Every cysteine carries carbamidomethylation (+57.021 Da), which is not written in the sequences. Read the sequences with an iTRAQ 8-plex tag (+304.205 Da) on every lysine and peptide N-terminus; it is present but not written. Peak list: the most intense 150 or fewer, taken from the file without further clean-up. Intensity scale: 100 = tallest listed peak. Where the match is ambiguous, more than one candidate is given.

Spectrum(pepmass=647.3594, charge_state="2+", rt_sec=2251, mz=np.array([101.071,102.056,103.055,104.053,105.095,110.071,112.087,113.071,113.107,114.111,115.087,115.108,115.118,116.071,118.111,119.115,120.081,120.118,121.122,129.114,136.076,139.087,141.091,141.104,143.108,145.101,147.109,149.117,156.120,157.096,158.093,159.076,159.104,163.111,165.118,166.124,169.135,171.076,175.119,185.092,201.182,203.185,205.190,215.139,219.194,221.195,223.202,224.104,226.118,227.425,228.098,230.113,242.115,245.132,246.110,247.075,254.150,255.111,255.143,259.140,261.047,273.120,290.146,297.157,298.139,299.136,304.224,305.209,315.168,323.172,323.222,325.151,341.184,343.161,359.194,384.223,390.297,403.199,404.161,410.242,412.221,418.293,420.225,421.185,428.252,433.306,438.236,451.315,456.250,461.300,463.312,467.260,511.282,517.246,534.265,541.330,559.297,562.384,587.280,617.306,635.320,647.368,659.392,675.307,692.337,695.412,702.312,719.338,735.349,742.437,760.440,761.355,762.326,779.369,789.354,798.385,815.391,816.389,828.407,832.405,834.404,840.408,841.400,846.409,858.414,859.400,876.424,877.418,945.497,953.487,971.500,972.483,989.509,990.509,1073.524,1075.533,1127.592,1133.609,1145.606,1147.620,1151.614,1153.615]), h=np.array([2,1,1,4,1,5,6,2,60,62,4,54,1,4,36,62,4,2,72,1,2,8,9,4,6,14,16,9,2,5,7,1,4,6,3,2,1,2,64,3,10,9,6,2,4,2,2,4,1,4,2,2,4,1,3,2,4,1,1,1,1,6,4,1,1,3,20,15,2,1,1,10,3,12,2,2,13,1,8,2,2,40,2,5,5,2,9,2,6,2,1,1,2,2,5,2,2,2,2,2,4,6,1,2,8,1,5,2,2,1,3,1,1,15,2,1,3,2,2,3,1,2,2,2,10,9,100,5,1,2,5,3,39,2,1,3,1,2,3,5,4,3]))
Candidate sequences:
- LPSGTIMDR (99%)
Modifications: only the fixed ones | Molecular formula: C48[13C]7H96N15[15N]O17S | Precursor mass error: -1.8 ppm | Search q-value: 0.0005 | Source protein: Ubiquitin conjugation factor E4 (UBE4B, A0A8C2R529) | Residues the ladder does not order: none
What each peak is:
104.053,immonium M
112.087,immonium R-NH3
113.107,reporter ion
114.111,reporter ion
115.108,reporter ion
115.118,reporter ion
118.111,reporter ion
119.115,reporter ion
120.118,reporter ion
121.122,reporter ion
129.114,immonium R
157.096,internal PS-CO
158.093,y(1)-NH3
159.076,internal GT
175.119,y(1)
185.092,internal PS
215.139,internal TI
224.104,internal PSG-H2O
228.098,internal SGT-H2O
242.115,internal PSG
245.132,internal IM
246.110,internal SGT
247.075,internal MD
273.120,y(2)-NH3
290.146,y(2)
305.209,whole tag
343.161,internal PSGT
359.194,internal SGTI
390.297,a(1)
403.199,internal GTIM
404.161,y(3)-NH3
418.293,b(1)
421.185,y(3)
517.246,y(4)-NH3
534.265,y(4)
587.280,internal PSGTIM
617.306,y(5)-H2O
635.320,y(5)
659.392,b(4)
675.307,y(6)-NH3
692.337,y(6)
742.437,b(5)-H2O
760.440,b(5)
761.355,y(7)-H2O
779.369,y(7)
858.414,y(8)-H2O
859.400,y(8)-NH3
876.424,y(8)

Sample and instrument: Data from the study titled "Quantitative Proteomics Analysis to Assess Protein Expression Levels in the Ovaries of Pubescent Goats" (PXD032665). The analysed material came from Capra hircus. Sample details: strain: Anhui white goat; material: ovary; itraq mix: prepubertal and pubertal ovaries. Digestion: trypsin. Instrument: Q Exactive HF.